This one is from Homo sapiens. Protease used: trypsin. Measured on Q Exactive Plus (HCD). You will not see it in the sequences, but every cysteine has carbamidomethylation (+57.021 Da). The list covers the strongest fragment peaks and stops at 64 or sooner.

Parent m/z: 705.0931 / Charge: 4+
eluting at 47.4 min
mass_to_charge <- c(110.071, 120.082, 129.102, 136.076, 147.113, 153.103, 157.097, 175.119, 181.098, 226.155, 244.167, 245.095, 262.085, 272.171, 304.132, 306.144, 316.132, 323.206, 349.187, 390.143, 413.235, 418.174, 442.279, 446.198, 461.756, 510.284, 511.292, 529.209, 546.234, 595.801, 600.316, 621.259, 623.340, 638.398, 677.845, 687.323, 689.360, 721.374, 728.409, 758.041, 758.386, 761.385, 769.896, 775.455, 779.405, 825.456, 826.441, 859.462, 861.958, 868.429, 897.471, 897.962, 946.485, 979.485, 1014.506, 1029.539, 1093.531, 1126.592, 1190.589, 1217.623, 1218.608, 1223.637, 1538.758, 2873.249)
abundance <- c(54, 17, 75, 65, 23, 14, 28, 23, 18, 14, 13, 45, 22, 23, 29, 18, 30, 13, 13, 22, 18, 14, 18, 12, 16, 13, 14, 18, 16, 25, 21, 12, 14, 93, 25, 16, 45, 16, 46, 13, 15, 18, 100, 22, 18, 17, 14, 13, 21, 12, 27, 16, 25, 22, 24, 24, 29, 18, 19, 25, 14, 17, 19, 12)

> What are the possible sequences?
  GVM[+15.9949]NQPM[+15.9949]AYAALPSHGQEQHPVGLPR: 99%

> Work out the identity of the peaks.
imm(H): 110.071
a2: 129.102
imm(Y): 136.076
b2: 157.097
y1: 175.119
int. PM[+15.9949]: 245.095
int. M[+15.9949]N: 262.085
y2: 272.171
b3: 304.132
int. AYA: 306.144
int. PM[+15.9949]A: 316.132
int. M[+15.9949]NQ: 390.143
b4: 418.174
y4: 442.279
b5-NH3: 529.209
b5: 546.234
y11-H2O²⁺: 600.316
y6: 638.398
y12²⁺: 677.845
y13²⁺: 721.374
y21³⁺: 758.041
y14-NH3²⁺: 761.385
y14²⁺: 769.896
y7: 775.455
y15²⁺: 826.441
y16²⁺: 861.958
y17²⁺: 897.471
y19²⁺: 1014.506
y11: 1217.623
y14: 1538.758

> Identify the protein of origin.
Mastermind-like protein 3 (MAML3, Q96JK9), residues 677 to 702.